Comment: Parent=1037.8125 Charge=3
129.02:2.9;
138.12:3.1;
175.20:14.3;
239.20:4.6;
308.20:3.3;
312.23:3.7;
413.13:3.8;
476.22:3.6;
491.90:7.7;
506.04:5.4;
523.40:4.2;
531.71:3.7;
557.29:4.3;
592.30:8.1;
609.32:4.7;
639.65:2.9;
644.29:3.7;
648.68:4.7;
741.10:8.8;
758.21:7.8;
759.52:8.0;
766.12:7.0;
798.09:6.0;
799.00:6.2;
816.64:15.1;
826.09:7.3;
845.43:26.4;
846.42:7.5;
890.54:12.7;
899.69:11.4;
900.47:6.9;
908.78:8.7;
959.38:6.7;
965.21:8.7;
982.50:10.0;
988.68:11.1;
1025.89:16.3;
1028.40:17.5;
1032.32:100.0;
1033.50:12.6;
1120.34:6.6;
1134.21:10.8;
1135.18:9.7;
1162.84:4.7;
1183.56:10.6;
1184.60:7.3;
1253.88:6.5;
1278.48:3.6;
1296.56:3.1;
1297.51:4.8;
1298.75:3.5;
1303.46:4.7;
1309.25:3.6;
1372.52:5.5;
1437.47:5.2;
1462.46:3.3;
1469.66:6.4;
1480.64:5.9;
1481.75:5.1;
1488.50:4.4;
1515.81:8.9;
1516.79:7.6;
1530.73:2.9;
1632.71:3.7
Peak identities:
  175.20 y1 +R
  312.23 y2 +H
  413.13 y3 +T
  557.29 y5 +GS
  644.29 y6 +S
  845.43 y9 +GGS
  982.50 y10 +H
  491.90 y10²⁺
  1183.56 y12 +SN
  592.30 y12²⁺
  1296.56 y13 +L
  1530.73 y15 +SF
  766.12 y15²⁺
  816.64 y16²⁺ +T
  1025.89 y20²⁺
  1253.88 y25²⁺
  1303.46 y26²⁺ +V
  1437.47 y28²⁺ +MH
  239.20 b2 +HT
  890.54 b8
  531.71 b10²⁺ +GD
  1480.64 b14
  741.10 b14²⁺
  965.21 b18²⁺
  1134.21 b21²⁺ +SNH
  1162.84 b22²⁺ +G
  826.09 b16-H2O²⁺
  899.69 b17-H2O²⁺
  908.78 b17²⁺ or y27-H2O³⁺
  846.42 y9 iso1
  1184.60 y12 iso1
  1481.75 b14 iso1
Possible sequences:
  HTMHVGR[+14.0157]GGDVFGDTSFLSNHGGSSGSTHR | moderate
Neutral mass: 3110.416 Da

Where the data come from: Organism(s): Homo sapiens. Sample details: strain: HEK; material: cell lysate; extract: GFP-Trap immunoprecipitation, on-bead trypsin/LysC digest; time: 2 days after transfection. enzyme=trypsin. Tandem mass spectra were obtained on Orbitrap Fusion by means of HCD fragmentation. The fragment scans are low resolution (about ±0.5 m/z).